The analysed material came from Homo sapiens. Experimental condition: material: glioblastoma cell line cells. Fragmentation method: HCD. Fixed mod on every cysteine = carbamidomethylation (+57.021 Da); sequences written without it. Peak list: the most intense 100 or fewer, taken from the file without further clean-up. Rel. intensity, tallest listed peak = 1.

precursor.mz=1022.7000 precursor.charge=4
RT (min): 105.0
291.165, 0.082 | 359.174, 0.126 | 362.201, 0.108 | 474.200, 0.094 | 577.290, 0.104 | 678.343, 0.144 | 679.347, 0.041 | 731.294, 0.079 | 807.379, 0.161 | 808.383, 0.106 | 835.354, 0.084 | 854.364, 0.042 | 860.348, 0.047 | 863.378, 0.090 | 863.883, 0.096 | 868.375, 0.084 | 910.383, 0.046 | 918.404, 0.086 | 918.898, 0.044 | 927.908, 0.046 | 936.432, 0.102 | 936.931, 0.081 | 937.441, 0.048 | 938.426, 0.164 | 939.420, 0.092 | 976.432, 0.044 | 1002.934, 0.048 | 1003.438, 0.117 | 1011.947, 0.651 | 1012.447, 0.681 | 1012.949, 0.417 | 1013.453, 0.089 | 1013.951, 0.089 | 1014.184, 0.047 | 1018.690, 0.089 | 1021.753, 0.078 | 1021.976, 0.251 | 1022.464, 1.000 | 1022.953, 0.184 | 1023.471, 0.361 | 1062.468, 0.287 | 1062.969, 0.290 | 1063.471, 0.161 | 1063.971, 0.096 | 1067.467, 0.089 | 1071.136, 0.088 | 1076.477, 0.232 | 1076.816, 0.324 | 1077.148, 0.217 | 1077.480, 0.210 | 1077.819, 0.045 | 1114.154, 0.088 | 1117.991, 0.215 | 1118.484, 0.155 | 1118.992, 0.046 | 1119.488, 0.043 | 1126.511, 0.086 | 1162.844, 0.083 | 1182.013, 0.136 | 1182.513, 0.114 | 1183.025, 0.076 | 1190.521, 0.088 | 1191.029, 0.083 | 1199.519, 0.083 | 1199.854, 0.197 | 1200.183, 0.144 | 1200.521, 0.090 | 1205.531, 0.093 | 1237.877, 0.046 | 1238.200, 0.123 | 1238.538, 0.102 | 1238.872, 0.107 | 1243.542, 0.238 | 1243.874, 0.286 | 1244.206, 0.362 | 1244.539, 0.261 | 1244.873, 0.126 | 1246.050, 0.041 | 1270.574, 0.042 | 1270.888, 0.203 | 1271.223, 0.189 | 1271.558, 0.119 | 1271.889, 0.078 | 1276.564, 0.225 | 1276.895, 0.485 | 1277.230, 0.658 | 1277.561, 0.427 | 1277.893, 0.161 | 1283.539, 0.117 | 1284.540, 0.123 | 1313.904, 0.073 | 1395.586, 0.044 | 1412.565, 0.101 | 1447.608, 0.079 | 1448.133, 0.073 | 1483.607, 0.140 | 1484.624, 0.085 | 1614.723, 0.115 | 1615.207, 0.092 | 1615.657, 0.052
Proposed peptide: MQVDQEEPHVEEQQQQTPAENKAESEEMETSQAGSK isolated at M+1
Estimated confidence: 0.85
Next best: other [0.15]
PTMs: none | Chemical formula: C164H260N48O70S2 | Share of listed intensity explained: 65% | Organism: Homo sapiens | Observed mass: 4086.771 Da (M+1 peak)
Marked peaks:
1012.447 y19^2 13C
1277.230 y34^3 13C2
1011.947 y19^2
1276.895 y34^3 13C
1277.561 y34^3 13C3
1012.949 y19^2 13C2
1244.206 y33^3 13C2
1076.816 y29^3 13C
1062.969 y20^2 13C
1062.468 y20^2
1243.874 y33^3 13C
1244.539 y33^3 13C3
1243.542 y33^3
1076.477 y29^3
1276.564 y34^3
1077.148 y29^3 13C2
1117.991 y21-NH3^2
1077.480 y29^3 13C3
938.426 y9
1063.471 y20^2 13C2
807.379 y8
1118.484 y21-NH3^2 13C
678.343 y7
1483.607 y14
1182.013 y22-NH3^2
359.174 b3
1284.540 y12 13C
1003.438 y19-NH3^2
1283.539 y12
1182.513 y22-NH3^2 13C
362.201 y4
808.383 y8 13C
577.290 y6
1412.565 y13
863.883 y16^2 13C
1063.971 y20^2 13C3
474.200 b4
863.378 y16^2
1067.467 y10
1013.453 y19^2 13C3
1190.521 y22^2
918.404 b15^2
1126.511 y21^2
1191.029 y22^2 13C
291.165 y3
731.294 b6
1447.608 y26^2
1183.025 y22-NH3^2 13C2
1002.934 y19-H2O^2
860.348 b7
927.908 y17^2
1118.992 y21-NH3^2 13C2
918.898 b15^2 13C
1395.586 y13-NH3
1119.488 y21-NH3^2 13C3
854.364 b14^2
1246.050 y23-NH3^2
679.347 y7 13C